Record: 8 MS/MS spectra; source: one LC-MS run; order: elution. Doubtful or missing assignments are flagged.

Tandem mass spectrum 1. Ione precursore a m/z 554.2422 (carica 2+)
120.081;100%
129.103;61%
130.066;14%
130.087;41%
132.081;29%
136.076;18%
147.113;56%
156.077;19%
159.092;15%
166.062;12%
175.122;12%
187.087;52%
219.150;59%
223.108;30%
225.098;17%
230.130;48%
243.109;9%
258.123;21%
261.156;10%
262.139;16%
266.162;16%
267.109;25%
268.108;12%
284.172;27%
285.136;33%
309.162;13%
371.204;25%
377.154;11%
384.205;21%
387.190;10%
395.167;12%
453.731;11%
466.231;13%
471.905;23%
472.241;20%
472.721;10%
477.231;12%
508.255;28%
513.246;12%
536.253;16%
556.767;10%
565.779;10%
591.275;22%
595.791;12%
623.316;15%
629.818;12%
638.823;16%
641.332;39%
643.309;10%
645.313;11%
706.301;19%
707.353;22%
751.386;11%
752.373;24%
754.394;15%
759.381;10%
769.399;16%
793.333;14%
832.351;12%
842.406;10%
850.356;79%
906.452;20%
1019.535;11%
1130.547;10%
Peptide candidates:
#1 AWGSN(deam)NSNEK (95%)
Marked peaks:
120.081;100% "unassigned"
129.103;61% "y(1)-18"
130.066;14% "unassigned"
130.087;41% "y(1)-17"
132.081;29% "unassigned"
136.076;18% "unassigned"
147.113;56% "y(1)"
156.077;19% "unassigned"
159.092;15% "W immonium"
166.062;12% "unassigned"
175.122;12% "unassigned"
187.087;52% "unassigned"
219.150;59% "unassigned"
223.108;30% "unassigned"
225.098;17% "unassigned"
230.130;48% "a(2)"
243.109;9% "unassigned"
258.123;21% "b(2)"
261.156;10% "unassigned"
262.139;16% "unassigned"
266.162;16% "unassigned"
267.109;25% "unassigned"
268.108;12% "unassigned"
284.172;27% "unassigned"
285.136;33% "unassigned"
309.162;13% "unassigned"
371.204;25% "unassigned"
377.154;11% "unassigned"
384.205;21% "unassigned"
387.190;10% "unassigned"
395.167;12% "unassigned"
453.731;11% "unassigned"
466.231;13% "unassigned"
471.905;23% "unassigned"
472.241;20% "unassigned"
472.721;10% "unassigned"
477.231;12% "y(4)"
508.255;28% "unassigned"
513.246;12% "unassigned"
536.253;16% "unassigned"
556.767;10% "unassigned"
565.779;10% "unassigned"
591.275;22% "y(5)"
595.791;12% "unassigned"
623.316;15% "unassigned"
629.818;12% "unassigned"
638.823;16% "unassigned"
641.332;39% "unassigned"
643.309;10% "unassigned"
645.313;11% "unassigned"
706.301;19% "y(6)"
707.353;22% "unassigned"
751.386;11% "unassigned"
752.373;24% "unassigned"
754.394;15% "unassigned"
759.381;10% "unassigned"
769.399;16% "unassigned"
793.333;14% "y(7)"
832.351;12% "y(8)-18"
842.406;10% "unassigned"
850.356;79% "y(8)"
906.452;20% "unassigned"
1019.535;11% "unassigned"
1130.547;10% "unassigned"

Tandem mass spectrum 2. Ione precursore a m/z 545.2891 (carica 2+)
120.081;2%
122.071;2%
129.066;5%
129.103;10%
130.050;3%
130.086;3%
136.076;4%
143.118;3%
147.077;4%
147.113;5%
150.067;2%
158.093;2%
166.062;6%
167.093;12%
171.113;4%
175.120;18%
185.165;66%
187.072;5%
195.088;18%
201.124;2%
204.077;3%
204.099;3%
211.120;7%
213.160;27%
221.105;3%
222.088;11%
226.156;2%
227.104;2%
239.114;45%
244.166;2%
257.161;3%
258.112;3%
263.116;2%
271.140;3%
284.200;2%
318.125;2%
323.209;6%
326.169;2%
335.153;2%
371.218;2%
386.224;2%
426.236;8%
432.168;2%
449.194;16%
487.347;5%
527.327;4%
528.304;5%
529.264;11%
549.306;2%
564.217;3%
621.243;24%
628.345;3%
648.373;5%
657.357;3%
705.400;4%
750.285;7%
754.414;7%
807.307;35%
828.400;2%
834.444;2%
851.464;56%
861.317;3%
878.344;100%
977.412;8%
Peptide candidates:
#1 THPPKPEVGQ (99%)
Marked peaks:
120.081;2% "unassigned"
122.071;2% "unassigned"
129.066;5% "y(1)-18"
129.103;10% "unassigned"
130.050;3% "y(1)-17"
130.086;3% "unassigned"
136.076;4% "unassigned"
143.118;3% "unassigned"
147.077;4% "y(1)"
147.113;5% "unassigned"
150.067;2% "unassigned"
158.093;2% "unassigned"
166.062;6% "unassigned"
167.093;12% "unassigned"
171.113;4% "unassigned"
175.120;18% "unassigned"
185.165;66% "unassigned"
187.072;5% "y(2)-17"
195.088;18% "unassigned"
201.124;2% "unassigned"
204.077;3% "unassigned"
204.099;3% "y(2)"
211.120;7% "a(2)"
213.160;27% "unassigned"
221.105;3% "b(2)-18"
222.088;11% "unassigned"
226.156;2% "unassigned"
227.104;2% "unassigned"
239.114;45% "b(2)"
244.166;2% "unassigned"
257.161;3% "unassigned"
258.112;3% "unassigned"
263.116;2% "unassigned"
271.140;3% "unassigned"
284.200;2% "unassigned"
318.125;2% "unassigned"
323.209;6% "internal PPK"
326.169;2% "unassigned"
335.153;2% "unassigned"
371.218;2% "unassigned"
386.224;2% "unassigned"
426.236;8% "y(8)^2+"
432.168;2% "unassigned"
449.194;16% "unassigned"
487.347;5% "unassigned"
527.327;4% "unassigned"
528.304;5% "unassigned"
529.264;11% "y(5)"
549.306;2% "internal PPKPE"
564.217;3% "unassigned"
621.243;24% "unassigned"
628.345;3% "unassigned"
648.373;5% "internal PPKPEV"
657.357;3% "y(6)"
705.400;4% "unassigned"
750.285;7% "unassigned"
754.414;7% "y(7)"
807.307;35% "unassigned"
828.400;2% "unassigned"
834.444;2% "y(8)-17"
851.464;56% "y(8)"
861.317;3% "unassigned"
878.344;100% "unassigned"
977.412;8% "unassigned"

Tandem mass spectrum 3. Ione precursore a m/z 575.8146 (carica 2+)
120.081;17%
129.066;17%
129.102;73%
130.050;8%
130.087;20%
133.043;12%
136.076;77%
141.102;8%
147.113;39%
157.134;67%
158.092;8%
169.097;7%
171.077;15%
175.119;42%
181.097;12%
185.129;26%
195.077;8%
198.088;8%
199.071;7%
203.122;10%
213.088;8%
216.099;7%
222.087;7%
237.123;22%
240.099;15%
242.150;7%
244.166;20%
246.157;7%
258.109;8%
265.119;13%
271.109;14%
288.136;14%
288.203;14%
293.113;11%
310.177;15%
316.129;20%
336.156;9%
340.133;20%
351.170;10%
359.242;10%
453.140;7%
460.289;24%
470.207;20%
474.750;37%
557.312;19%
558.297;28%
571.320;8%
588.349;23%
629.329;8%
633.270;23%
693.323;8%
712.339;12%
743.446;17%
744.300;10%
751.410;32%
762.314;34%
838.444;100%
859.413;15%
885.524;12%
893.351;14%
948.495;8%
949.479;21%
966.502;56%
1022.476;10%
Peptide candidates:
#1 ALQSYQTALR (99%)
Marked peaks:
120.081;17% "unassigned"
129.066;17% "unassigned"
129.102;73% "unassigned"
130.050;8% "unassigned"
130.087;20% "unassigned"
133.043;12% "unassigned"
136.076;77% "Y immonium"
141.102;8% "unassigned"
147.113;39% "unassigned"
157.134;67% "a(2)"
158.092;8% "y(1)-17"
169.097;7% "unassigned"
171.077;15% "unassigned"
175.119;42% "y(1)"
181.097;12% "unassigned"
185.129;26% "b(2)"
195.077;8% "unassigned"
198.088;8% "internal QS-18"
199.071;7% "unassigned"
203.122;10% "unassigned"
213.088;8% "unassigned"
216.099;7% "internal QS"
222.087;7% "unassigned"
237.123;22% "unassigned"
240.099;15% "unassigned"
242.150;7% "internal LQ"
244.166;20% "unassigned"
246.157;7% "unassigned"
258.109;8% "unassigned"
265.119;13% "unassigned"
271.109;14% "unassigned"
288.136;14% "unassigned"
288.203;14% "y(2)"
293.113;11% "unassigned"
310.177;15% "unassigned"
316.129;20% "unassigned"
336.156;9% "unassigned"
340.133;20% "unassigned"
351.170;10% "unassigned"
359.242;10% "y(3)"
453.140;7% "unassigned"
460.289;24% "y(4)"
470.207;20% "unassigned"
474.750;37% "y(8)-18^2+"
557.312;19% "unassigned"
558.297;28% "unassigned"
571.320;8% "y(5)-17"
588.349;23% "y(5)"
629.329;8% "unassigned"
633.270;23% "unassigned"
693.323;8% "unassigned"
712.339;12% "unassigned"
743.446;17% "unassigned"
744.300;10% "unassigned"
751.410;32% "y(6)"
762.314;34% "unassigned"
838.444;100% "y(7)"
859.413;15% "unassigned"
885.524;12% "unassigned"
893.351;14% "unassigned"
948.495;8% "y(8)-18"
949.479;21% "y(8)-17"
966.502;56% "y(8)"
1022.476;10% "unassigned"

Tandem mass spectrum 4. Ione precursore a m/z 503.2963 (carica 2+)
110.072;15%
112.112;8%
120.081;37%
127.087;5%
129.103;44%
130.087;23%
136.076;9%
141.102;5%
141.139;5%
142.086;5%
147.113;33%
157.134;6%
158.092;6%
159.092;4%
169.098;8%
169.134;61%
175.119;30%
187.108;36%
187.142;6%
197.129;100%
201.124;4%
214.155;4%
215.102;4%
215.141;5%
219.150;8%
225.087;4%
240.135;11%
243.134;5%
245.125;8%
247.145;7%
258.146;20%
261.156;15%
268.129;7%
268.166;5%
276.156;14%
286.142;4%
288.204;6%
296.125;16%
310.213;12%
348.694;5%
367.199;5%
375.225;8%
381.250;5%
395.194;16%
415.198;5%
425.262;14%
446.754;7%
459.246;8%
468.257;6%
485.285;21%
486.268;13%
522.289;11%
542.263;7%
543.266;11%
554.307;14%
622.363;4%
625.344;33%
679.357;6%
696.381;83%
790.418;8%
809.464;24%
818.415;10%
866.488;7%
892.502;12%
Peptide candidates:
#1 (+26)-IGIAAEHIR (65%)
Marked peaks:
110.072;15% "H immonium"
112.112;8% "a(1)"
120.081;37% "unassigned"
127.087;5% "unassigned"
129.103;44% "unassigned"
130.087;23% "unassigned"
136.076;9% "unassigned"
141.102;5% "unassigned"
141.139;5% "unassigned"
142.086;5% "unassigned"
147.113;33% "unassigned"
157.134;6% "unassigned"
158.092;6% "y(1)-17"
159.092;4% "unassigned"
169.098;8% "unassigned"
169.134;61% "a(2)"
175.119;30% "y(1)"
187.108;36% "unassigned"
187.142;6% "unassigned"
197.129;100% "b(2)"
201.124;4% "unassigned"
214.155;4% "unassigned"
215.102;4% "unassigned"
215.141;5% "unassigned"
219.150;8% "unassigned"
225.087;4% "unassigned"
240.135;11% "unassigned"
243.134;5% "unassigned"
245.125;8% "unassigned"
247.145;7% "unassigned"
258.146;20% "unassigned"
261.156;15% "unassigned"
268.129;7% "unassigned"
268.166;5% "unassigned"
276.156;14% "unassigned"
286.142;4% "unassigned"
288.204;6% "y(2)"
296.125;16% "unassigned"
310.213;12% "b(3)"
348.694;5% "y(6)^2+"
367.199;5% "unassigned"
375.225;8% "unassigned"
381.250;5% "b(4)"
395.194;16% "unassigned"
415.198;5% "unassigned"
425.262;14% "y(3)"
446.754;7% "unassigned"
459.246;8% "unassigned"
468.257;6% "unassigned"
485.285;21% "unassigned"
486.268;13% "unassigned"
522.289;11% "unassigned"
542.263;7% "unassigned"
543.266;11% "unassigned"
554.307;14% "y(4)"
622.363;4% "unassigned"
625.344;33% "y(5)"
679.357;6% "y(6)-17"
696.381;83% "y(6)"
790.418;8% "unassigned"
809.464;24% "y(7)"
818.415;10% "unassigned"
866.488;7% "y(8)"
892.502;12% "unassigned"

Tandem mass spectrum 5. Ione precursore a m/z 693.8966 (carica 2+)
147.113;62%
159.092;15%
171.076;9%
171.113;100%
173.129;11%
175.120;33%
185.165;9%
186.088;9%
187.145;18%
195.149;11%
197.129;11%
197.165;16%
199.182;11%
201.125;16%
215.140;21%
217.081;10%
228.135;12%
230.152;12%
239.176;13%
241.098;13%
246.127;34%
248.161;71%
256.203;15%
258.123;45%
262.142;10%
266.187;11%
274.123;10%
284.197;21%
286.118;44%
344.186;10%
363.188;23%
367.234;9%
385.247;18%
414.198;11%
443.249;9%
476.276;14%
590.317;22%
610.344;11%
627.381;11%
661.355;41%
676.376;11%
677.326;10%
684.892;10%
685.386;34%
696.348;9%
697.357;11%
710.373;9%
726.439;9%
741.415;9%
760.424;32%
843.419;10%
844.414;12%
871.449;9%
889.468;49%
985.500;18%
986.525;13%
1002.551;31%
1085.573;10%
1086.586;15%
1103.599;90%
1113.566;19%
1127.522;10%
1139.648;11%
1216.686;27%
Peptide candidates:
#1 (ac)-KLTIEVANLDTK (90%)
Marked peaks:
147.113;62% "y(1)"
159.092;15% "unassigned"
171.076;9% "unassigned"
171.113;100% "b(1)"
173.129;11% "unassigned"
175.120;33% "unassigned"
185.165;9% "unassigned"
186.088;9% "internal AN"
187.145;18% "internal LT-28"
195.149;11% "unassigned"
197.129;11% "internal LT-18"
197.165;16% "unassigned"
199.182;11% "unassigned"
201.125;16% "unassigned"
215.140;21% "internal LT"
217.081;10% "internal DT"
228.135;12% "internal NL"
230.152;12% "y(2)-18"
239.176;13% "unassigned"
241.098;13% "unassigned"
246.127;34% "unassigned"
248.161;71% "y(2)"
256.203;15% "a(2)"
258.123;45% "unassigned"
262.142;10% "unassigned"
266.187;11% "b(2)-18"
274.123;10% "unassigned"
284.197;21% "b(2)"
286.118;44% "unassigned"
344.186;10% "unassigned"
363.188;23% "y(3)"
367.234;9% "b(3)-18"
385.247;18% "b(3)"
414.198;11% "internal EVAN"
443.249;9% "internal TIEV"
476.276;14% "y(4)"
590.317;22% "y(5)"
610.344;11% "b(5)-17"
627.381;11% "b(5)"
661.355;41% "y(6)"
676.376;11% "unassigned"
677.326;10% "unassigned"
684.892;10% "p-18^2+"
685.386;34% "p-17^2+"
696.348;9% "unassigned"
697.357;11% "unassigned"
710.373;9% "unassigned"
726.439;9% "b(6)"
741.415;9% "unassigned"
760.424;32% "y(7)"
843.419;10% "unassigned"
844.414;12% "unassigned"
871.449;9% "y(8)-18"
889.468;49% "y(8)"
985.500;18% "unassigned"
986.525;13% "unassigned"
1002.551;31% "y(9)"
1085.573;10% "unassigned"
1086.586;15% "unassigned"
1103.599;90% "y(10)"
1113.566;19% "unassigned"
1127.522;10% "unassigned"
1139.648;11% "b(10)"
1216.686;27% "y(11)"

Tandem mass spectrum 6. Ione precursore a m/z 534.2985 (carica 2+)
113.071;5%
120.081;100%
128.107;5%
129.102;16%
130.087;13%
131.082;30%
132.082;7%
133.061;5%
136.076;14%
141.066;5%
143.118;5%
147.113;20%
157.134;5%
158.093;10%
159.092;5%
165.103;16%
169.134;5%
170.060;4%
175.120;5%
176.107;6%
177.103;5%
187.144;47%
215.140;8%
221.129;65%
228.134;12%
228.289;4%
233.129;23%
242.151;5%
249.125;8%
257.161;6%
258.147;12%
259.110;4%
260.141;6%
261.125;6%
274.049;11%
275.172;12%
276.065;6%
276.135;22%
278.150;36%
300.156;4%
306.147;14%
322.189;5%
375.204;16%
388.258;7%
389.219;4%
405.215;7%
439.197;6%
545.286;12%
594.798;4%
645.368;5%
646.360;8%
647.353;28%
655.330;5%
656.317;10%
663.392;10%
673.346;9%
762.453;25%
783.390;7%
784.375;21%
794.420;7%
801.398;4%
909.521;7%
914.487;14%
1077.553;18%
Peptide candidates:
#1 (cam)-TFVQFLQK (85%)
Marked peaks:
113.071;5% "unassigned"
120.081;100% "F immonium"
128.107;5% "unassigned"
129.102;16% "y(1)-18"
130.087;13% "y(1)-17"
131.082;30% "a(1)"
132.082;7% "unassigned"
133.061;5% "unassigned"
136.076;14% "unassigned"
141.066;5% "unassigned"
143.118;5% "unassigned"
147.113;20% "y(1)"
157.134;5% "unassigned"
158.093;10% "unassigned"
159.092;5% "unassigned"
165.103;16% "unassigned"
169.134;5% "unassigned"
170.060;4% "unassigned"
175.120;5% "unassigned"
176.107;6% "unassigned"
177.103;5% "unassigned"
187.144;47% "unassigned"
215.140;8% "unassigned"
221.129;65% "unassigned"
228.134;12% "unassigned"
228.289;4% "unassigned"
233.129;23% "unassigned"
242.151;5% "unassigned"
249.125;8% "unassigned"
257.161;6% "y(2)-18"
258.147;12% "y(2)-17"
259.110;4% "unassigned"
260.141;6% "unassigned"
261.125;6% "unassigned"
274.049;11% "unassigned"
275.172;12% "y(2)"
276.065;6% "unassigned"
276.135;22% "unassigned"
278.150;36% "a(2)"
300.156;4% "unassigned"
306.147;14% "b(2)"
322.189;5% "unassigned"
375.204;16% "internal FVQ"
388.258;7% "y(3)"
389.219;4% "internal QFL"
405.215;7% "b(3)"
439.197;6% "unassigned"
545.286;12% "unassigned"
594.798;4% "unassigned"
645.368;5% "unassigned"
646.360;8% "y(5)-17"
647.353;28% "unassigned"
655.330;5% "unassigned"
656.317;10% "unassigned"
663.392;10% "y(5)"
673.346;9% "unassigned"
762.453;25% "y(6)"
783.390;7% "unassigned"
784.375;21% "unassigned"
794.420;7% "unassigned"
801.398;4% "unassigned"
909.521;7% "y(7)"
914.487;14% "unassigned"
1077.553;18% "unassigned"

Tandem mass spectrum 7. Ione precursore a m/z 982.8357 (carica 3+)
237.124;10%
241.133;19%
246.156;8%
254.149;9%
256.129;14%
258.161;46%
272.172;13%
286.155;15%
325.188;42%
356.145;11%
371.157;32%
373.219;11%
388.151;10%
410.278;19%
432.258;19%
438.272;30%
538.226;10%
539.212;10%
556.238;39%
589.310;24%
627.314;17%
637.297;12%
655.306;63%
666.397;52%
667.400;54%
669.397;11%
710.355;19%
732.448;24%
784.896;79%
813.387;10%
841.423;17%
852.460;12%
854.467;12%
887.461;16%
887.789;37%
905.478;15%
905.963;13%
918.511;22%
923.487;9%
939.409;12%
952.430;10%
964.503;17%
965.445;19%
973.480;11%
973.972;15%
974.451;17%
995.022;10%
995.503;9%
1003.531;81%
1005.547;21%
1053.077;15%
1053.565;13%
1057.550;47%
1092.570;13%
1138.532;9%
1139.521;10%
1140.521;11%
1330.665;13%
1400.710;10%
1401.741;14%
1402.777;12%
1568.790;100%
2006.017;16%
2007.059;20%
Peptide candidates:
#1 WVPASN(deam)GQVPVGAIPAGNSHSGEPLYIAR selected as M+1 (85%)
Marked peaks:
237.124;10% "unassigned"
241.133;19% "unassigned"
246.156;8% "y(2)"
254.149;9% "internal PVG"
256.129;14% "internal PAS"
258.161;46% "a(2)"
272.172;13% "unassigned"
286.155;15% "b(2)"
325.188;42% "internal QVP"
356.145;11% "unassigned"
371.157;32% "internal PASN(deam)"
373.219;11% "unassigned"
388.151;10% "internal SN(deam)GQ"
410.278;19% "unassigned"
432.258;19% "unassigned"
438.272;30% "internal PVGAI"
538.226;10% "unassigned"
539.212;10% "unassigned"
556.238;39% "internal PASN(deam)GQ"
589.310;24% "unassigned"
627.314;17% "unassigned"
637.297;12% "unassigned"
655.306;63% "unassigned"
666.397;52% "unassigned"
667.400;54% "unassigned"
669.397;11% "unassigned"
710.355;19% "unassigned"
732.448;24% "y(6)"
784.896;79% "y(15)^2+"
813.387;10% "unassigned"
841.423;17% "y(16)^2+"
852.460;12% "unassigned"
854.467;12% "unassigned"
887.461;16% "y(27)^3+"
887.789;37% "y(27)^3+ M+1"
905.478;15% "y(18)^2+"
905.963;13% "unassigned"
918.511;22% "y(8)"
923.487;9% "unassigned"
939.409;12% "unassigned"
952.430;10% "unassigned"
964.503;17% "unassigned"
965.445;19% "unassigned"
973.480;11% "unassigned"
973.972;15% "unassigned"
974.451;17% "unassigned"
995.022;10% "y(20)-17^2+"
995.503;9% "unassigned"
1003.531;81% "y(20)^2+"
1005.547;21% "y(9)"
1053.077;15% "y(21)^2+"
1053.565;13% "unassigned"
1057.550;47% "unassigned"
1092.570;13% "unassigned"
1138.532;9% "unassigned"
1139.521;10% "unassigned"
1140.521;11% "unassigned"
1330.665;13% "y(27)^2+"
1400.710;10% "y(13)"
1401.741;14% "unassigned"
1402.777;12% "unassigned"
1568.790;100% "y(15)"
2006.017;16% "y(20)"
2007.059;20% "unassigned"

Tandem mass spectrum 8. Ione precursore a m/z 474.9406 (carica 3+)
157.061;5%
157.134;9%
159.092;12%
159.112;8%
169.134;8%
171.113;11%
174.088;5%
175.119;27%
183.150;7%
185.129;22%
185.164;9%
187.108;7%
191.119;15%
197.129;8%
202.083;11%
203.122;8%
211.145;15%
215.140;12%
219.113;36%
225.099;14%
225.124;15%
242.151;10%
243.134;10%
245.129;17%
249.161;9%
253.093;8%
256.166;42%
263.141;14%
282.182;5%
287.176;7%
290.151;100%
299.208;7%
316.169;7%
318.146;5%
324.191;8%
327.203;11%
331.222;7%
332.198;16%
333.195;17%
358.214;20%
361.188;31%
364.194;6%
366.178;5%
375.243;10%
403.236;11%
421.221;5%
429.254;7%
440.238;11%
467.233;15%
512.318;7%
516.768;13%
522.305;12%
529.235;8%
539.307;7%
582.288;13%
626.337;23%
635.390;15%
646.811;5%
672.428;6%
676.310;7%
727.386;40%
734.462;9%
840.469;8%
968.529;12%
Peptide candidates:
#1 (ac)-LSVLGAITSVQHR (85%)
Marked peaks:
157.061;5% "unassigned"
157.134;9% "unassigned"
159.092;12% "unassigned"
159.112;8% "unassigned"
169.134;8% "unassigned"
171.113;11% "unassigned"
174.088;5% "unassigned"
175.119;27% "y(1)"
183.150;7% "unassigned"
185.129;22% "unassigned"
185.164;9% "unassigned"
187.108;7% "unassigned"
191.119;15% "unassigned"
197.129;8% "unassigned"
202.083;11% "unassigned"
203.122;8% "unassigned"
211.145;15% "unassigned"
215.140;12% "a(2)"
219.113;36% "unassigned"
225.099;14% "unassigned"
225.124;15% "b(2)-18"
242.151;10% "internal LGA"
243.134;10% "b(2)"
245.129;17% "unassigned"
249.161;9% "unassigned"
253.093;8% "unassigned"
256.166;42% "unassigned"
263.141;14% "unassigned"
282.182;5% "unassigned"
287.176;7% "unassigned"
290.151;100% "unassigned"
299.208;7% "unassigned"
316.169;7% "unassigned"
318.146;5% "unassigned"
324.191;8% "b(3)-18"
327.203;11% "unassigned"
331.222;7% "unassigned"
332.198;16% "unassigned"
333.195;17% "unassigned"
358.214;20% "unassigned"
361.188;31% "unassigned"
364.194;6% "y(6)^2+"
366.178;5% "unassigned"
375.243;10% "unassigned"
403.236;11% "unassigned"
421.221;5% "unassigned"
429.254;7% "unassigned"
440.238;11% "y(3)"
467.233;15% "unassigned"
512.318;7% "unassigned"
516.768;13% "unassigned"
522.305;12% "unassigned"
529.235;8% "unassigned"
539.307;7% "y(4)"
582.288;13% "unassigned"
626.337;23% "y(5)"
635.390;15% "unassigned"
646.811;5% "unassigned"
672.428;6% "unassigned"
676.310;7% "unassigned"
727.386;40% "y(6)"
734.462;9% "unassigned"
840.469;8% "y(7)"
968.529;12% "y(9)"

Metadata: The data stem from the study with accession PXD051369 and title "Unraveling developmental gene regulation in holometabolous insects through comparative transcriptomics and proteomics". Taxon: Bombyx mori. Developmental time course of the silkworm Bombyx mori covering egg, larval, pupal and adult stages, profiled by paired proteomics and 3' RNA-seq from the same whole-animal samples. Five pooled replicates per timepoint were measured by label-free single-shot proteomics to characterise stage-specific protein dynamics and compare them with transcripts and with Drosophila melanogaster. Sample details: material: whole animal; time: pupa, day 3 post-pupation; stage: pupa. The enzyme used for digestion was trypsin. Instrument and fragmentation method: Orbitrap Exploris 480, HCD.